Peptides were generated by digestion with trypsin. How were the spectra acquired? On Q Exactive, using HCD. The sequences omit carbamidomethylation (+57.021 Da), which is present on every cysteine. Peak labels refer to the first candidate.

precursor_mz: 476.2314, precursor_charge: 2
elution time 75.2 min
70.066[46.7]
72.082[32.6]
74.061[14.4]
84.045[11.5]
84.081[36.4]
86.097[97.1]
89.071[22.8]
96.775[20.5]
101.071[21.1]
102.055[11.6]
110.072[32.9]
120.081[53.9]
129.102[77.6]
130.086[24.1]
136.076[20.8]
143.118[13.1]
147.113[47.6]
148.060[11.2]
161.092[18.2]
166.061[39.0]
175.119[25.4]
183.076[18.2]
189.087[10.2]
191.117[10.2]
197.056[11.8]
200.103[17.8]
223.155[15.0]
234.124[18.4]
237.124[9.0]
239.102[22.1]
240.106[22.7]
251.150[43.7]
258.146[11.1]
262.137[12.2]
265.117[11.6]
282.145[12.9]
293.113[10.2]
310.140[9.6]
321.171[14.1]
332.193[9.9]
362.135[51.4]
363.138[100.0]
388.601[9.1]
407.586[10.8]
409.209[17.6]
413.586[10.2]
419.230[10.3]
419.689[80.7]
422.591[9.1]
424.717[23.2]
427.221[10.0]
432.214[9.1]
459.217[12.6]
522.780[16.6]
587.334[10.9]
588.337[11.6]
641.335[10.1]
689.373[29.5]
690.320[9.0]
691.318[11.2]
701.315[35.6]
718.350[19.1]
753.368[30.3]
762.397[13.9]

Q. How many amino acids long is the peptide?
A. 7 residues long.

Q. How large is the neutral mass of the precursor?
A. In daltons, 950.448, from (m/z − 1.00728) × 2.

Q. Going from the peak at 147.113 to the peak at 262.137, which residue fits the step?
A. A gap of 115.024 fits aspartate (D), residue mass 115.027.

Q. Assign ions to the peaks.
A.
y1 147.113
y2 262.137
y3 409.209
y5 701.315
y6²⁺ 419.689
b2 251.150
b5 690.320
y1-H2O 129.102
y1-NH3 130.086
a2 223.155
imm E-H2O 84.045
imm K-NH3 84.081
imm L/I 86.097
imm E 102.055
imm H 110.072
imm F 120.081
imm Y 136.076

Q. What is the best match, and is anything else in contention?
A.
#1 IHYEFDK | confident

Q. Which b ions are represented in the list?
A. b2 and b5.

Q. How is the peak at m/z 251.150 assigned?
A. At m/z 251.150: b2, corresponding to the first 2 residues (IH), charge 1+.

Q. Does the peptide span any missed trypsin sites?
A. None present.